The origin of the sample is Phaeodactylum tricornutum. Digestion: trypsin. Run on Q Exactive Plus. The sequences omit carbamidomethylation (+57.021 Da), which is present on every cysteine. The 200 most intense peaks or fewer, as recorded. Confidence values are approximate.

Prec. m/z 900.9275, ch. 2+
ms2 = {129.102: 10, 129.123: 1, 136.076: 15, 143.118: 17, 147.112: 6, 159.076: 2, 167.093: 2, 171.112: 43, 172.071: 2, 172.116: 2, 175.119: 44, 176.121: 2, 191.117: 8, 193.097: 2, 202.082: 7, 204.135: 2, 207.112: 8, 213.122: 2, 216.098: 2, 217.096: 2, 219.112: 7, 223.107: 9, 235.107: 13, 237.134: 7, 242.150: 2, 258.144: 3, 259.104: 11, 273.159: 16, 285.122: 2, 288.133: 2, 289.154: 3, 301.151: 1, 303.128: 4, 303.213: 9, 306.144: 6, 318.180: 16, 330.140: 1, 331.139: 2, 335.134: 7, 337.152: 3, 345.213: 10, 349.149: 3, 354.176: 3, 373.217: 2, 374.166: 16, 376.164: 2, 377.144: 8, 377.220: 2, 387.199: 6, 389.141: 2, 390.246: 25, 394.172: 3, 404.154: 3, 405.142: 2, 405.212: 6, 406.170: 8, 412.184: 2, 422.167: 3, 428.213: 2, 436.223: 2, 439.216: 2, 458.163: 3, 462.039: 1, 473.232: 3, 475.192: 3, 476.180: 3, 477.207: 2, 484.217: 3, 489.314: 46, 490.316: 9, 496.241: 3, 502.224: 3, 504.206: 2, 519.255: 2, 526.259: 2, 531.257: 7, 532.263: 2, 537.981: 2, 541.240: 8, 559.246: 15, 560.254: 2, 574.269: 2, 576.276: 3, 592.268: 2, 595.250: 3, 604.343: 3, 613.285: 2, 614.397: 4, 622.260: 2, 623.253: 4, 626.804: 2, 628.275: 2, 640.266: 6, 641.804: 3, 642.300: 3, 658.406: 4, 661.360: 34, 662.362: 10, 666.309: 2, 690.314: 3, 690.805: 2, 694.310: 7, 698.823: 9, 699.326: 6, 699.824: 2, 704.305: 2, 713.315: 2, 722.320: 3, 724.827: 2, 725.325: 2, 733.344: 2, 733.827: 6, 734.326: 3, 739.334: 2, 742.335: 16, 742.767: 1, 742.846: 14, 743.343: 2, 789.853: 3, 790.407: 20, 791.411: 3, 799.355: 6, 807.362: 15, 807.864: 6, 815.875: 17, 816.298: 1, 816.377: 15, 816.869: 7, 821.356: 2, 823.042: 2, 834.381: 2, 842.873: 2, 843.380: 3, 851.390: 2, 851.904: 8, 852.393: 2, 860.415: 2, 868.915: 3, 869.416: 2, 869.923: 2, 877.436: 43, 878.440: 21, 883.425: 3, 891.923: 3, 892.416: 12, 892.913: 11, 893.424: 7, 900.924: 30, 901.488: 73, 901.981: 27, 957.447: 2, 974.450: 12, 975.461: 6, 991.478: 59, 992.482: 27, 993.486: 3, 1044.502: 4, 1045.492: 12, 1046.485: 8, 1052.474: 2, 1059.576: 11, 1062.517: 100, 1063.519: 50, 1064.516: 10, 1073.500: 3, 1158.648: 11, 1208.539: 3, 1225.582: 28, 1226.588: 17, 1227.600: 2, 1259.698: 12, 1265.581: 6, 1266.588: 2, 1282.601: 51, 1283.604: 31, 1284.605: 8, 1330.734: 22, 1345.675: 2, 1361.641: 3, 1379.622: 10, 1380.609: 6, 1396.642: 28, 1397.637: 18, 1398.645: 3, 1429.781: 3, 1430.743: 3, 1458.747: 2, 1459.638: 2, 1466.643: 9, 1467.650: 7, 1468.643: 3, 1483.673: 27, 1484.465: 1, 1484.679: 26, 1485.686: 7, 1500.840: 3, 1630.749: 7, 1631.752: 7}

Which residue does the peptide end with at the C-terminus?
Arginine, R.

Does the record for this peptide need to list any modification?
No.

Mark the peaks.
136.076 immonium Y, 143.118 a2, 171.112 b2, 172.071 int NG, 172.116 b2 M+1, 175.119 y1, 176.121 y1 M+1, 191.117 int AF-CO, 202.082 int SN, 207.112 int FS-CO, 217.096 int FS-H2O, 219.112 int AF, 235.107 int FS, 259.104 int SNG, 288.133 int AFS-H2O, 303.213 y2, 306.144 int AFS, 318.180 b3, 331.139 int FSN-H2O, 335.134 int NGY, 349.149 int FSN, 373.217 y3-NH3, 377.220 a4, 387.199 b4-H2O, 390.246 y3, 405.212 b4, 406.170 int FSNG, 422.167 int SNGY, 489.314 y4, 490.316 y4 M+1, 496.241 y9++, 502.224 b5-NH3, 519.255 b5, 559.246 b6-NH3, 560.254 b6-NH3 M+1, 576.276 b6, 604.343 y5, 641.804 y12++, 642.300 y12++ M+1, 661.360 y6, 662.362 y6 M+1, 690.314 y13-NH3++, 698.823 y13++, 699.326 y13++ M+1, 699.824 y13++ M+2, 722.320 b7-NH3, 733.827 y14-NH3++, 734.326 y14-NH3++ M+1, 739.334 b7, 742.335 y14++, 790.407 y7, 791.411 y7 M+1, 807.362 y15-NH3++, 807.864 y15-NH3++ M+1, 815.875 y15++, 816.377 y15++ M+1, 842.873 y16-NH3++, 843.380 y16-NH3++ M+1, 851.390 y16++, 860.415 y8-NH3, 877.436 y8, 878.440 y8 M+1, 891.923 parent-H2O++, 892.416 parent-NH3++, 892.913 parent-NH3++ M+1, 900.924 parent++, 974.450 y9-NH3, 975.461 y9-NH3 M+1, 991.478 y9, 992.482 y9 M+1, 993.486 y9 M+2, 1044.502 y10-H2O, 1045.492 y10-NH3, 1062.517 y10, 1063.519 y10 M+1, 1064.516 y10 M+2, 1225.582 y11, 1226.588 y11 M+1, 1227.600 y11 M+2, 1265.581 y12-NH3, 1266.588 y12-NH3 M+1, 1282.601 y12, 1283.604 y12 M+1, 1284.605 y12 M+2, 1379.622 y13-NH3, 1396.642 y13, 1397.637 y13 M+1, 1398.645 y13 M+2, 1466.643 y14-NH3, 1467.650 y14-NH3 M+1, 1468.643 y14-NH3 M+2, 1483.673 y14, 1484.679 y14 M+1, 1485.686 y14 M+2, 1630.749 y15, 1631.752 y15 M+1

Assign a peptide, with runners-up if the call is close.
* VAFSNGYANSEGDVSKR | firm

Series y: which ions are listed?
y1, y2, y3, y4, y5, y6, y7, y8, y9, y10, y11, y12, y13, y14, y15 and y16.

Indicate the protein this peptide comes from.
Glutathione transferase (PTTT1_LOCUS31207, A0A8J9SZB9), residues 136 to 152.

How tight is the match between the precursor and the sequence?
m/z (calc) = 900.9292; error = -1.9 ppm.